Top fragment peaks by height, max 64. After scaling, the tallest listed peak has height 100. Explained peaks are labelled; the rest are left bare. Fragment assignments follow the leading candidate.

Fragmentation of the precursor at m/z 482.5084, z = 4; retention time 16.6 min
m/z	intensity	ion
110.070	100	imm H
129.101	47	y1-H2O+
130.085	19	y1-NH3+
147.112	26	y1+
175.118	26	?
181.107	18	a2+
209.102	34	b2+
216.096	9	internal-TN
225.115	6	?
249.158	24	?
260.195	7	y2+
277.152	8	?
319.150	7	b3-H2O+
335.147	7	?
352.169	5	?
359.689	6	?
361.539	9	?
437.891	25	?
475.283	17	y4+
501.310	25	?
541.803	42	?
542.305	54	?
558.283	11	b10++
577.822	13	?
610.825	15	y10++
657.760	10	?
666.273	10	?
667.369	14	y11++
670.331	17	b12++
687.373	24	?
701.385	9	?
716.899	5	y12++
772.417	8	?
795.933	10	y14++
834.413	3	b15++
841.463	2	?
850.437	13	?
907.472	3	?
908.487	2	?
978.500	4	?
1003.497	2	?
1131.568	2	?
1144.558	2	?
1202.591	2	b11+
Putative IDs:
* HAQGTVLHRDSHITNLK, firm
Mods: none; Molecular formula: C82H135N29O25; Monoisotopic mass: 1926.0184 Da; Matched intensity: 51%; Source protein: Coronin-7 (CORO7, P57737); Taxon: Homo sapiens; Observed mass: 1926.004 Da

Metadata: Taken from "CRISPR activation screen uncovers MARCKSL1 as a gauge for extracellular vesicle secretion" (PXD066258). The material is from Homo sapiens. enzyme=trypsin. Fragmentation method: HCD.